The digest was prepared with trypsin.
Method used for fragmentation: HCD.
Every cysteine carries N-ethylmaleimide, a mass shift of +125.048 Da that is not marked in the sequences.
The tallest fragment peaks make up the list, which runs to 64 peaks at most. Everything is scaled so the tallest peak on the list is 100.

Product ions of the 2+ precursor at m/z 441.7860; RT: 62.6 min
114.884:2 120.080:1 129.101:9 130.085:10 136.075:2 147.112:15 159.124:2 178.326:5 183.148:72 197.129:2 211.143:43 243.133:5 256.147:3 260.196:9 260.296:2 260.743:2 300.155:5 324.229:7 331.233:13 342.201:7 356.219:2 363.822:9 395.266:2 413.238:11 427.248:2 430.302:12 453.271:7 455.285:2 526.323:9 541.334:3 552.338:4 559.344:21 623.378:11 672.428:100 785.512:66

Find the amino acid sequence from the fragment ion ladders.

The neutral mass is 881.557 Da for the 2+ precursor at m/z 441.7860.

y ladder, read from the C-terminal end, beginning with water plus a proton (19.018):
y1 147.112: +128.094 = K
y2 260.196: +113.084 = L/I
y3 331.233: +71.037 = A
y4 430.302: +99.069 = V
y5 559.344: +129.042 = E
y6 672.428: +113.084 = L/I
y7 785.512: +113.084 = L/I
MH+ minus the last y ion: 97.05 = P

b ions, from the N-terminus, starting at a proton (1.007):
b2 211.143: +210.136 = possibly L/I + P
b3 324.229: +113.086 = L/I
b4 453.271: +129.042 = E
b5 552.338: +99.067 = V
b6 623.378: +71.040 = A
From the last b ion to the whole peptide (MH+, less water): 241.18 = possibly K + L/I

Calculated mass 881.559 Da; matched peptide PLIEVALK. Telling L from I takes more than these masses.

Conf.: 99%
Ions assigned: y1 (147.112), y2 (260.196), y3 (331.233), y4 (430.302), y5 (559.344), y6 (672.428), y7 (785.512), b2 (211.143), b3 (324.229), b4 (453.271), b5 (552.338), b6 (623.378), y1-H2O (129.101), y1-NH3 (130.085), y5-H2O (541.334), a2 (183.148), int IE (243.133), int EVA (300.155), int IEV (342.201), int LIE (356.219), int IEVA (413.238), int LIEV (455.285)